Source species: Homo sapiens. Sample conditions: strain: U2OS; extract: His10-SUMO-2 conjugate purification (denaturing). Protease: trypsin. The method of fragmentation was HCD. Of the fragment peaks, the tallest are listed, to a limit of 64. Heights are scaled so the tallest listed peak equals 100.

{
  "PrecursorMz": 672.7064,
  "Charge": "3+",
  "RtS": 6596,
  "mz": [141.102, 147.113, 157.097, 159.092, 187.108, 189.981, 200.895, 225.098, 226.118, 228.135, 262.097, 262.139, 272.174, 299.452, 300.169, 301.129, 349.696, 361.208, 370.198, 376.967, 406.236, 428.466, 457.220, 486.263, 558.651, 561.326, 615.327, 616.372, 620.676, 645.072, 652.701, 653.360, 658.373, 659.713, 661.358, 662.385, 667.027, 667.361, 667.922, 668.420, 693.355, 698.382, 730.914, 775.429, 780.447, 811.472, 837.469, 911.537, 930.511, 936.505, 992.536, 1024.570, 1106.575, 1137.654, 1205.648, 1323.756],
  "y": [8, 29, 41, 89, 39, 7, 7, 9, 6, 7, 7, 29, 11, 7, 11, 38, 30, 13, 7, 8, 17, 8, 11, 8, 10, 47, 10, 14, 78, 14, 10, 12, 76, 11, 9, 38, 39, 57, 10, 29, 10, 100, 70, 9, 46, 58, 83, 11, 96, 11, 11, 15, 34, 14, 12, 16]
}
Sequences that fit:
1. [Carbamyl]-IWNVHSVLNVLHSLVDK: very strong, 99%
PTMs: carbamylation on the N-terminus
Precursor error: +1.1 ppm
Matched intensity: 79%
Backbone bonds with an ion: 14 of 16
Protein: Eukaryotic translation initiation factor 3 subunit L (EIF3L, Q9Y262)
Residues: 221-237
Precursor neutral mass: 2015.097 Da
Peak identities:
147.113,y1
262.139,y2
361.208,y3
561.326,y5
698.382,y6
349.696,y6^2
811.472,y7
406.236,y7^2
1024.570,y9
1137.654,y10
1323.756,y12
662.385,y12^2
730.914,y13^2
780.447,y14^2
837.469,y15^2
558.651,y15^3
930.511,y16^2
620.676,y16^3
157.097,b1
457.220,b3
693.355,b5
992.536,b8
1106.575,b9
1205.648,b10
667.027,parent-NH3^3
187.108,int(SV)
225.098,int(HS)
228.135,int(LN)
301.129,int(WN)
159.092,Imm-W
667.361,parent-NH3^3+i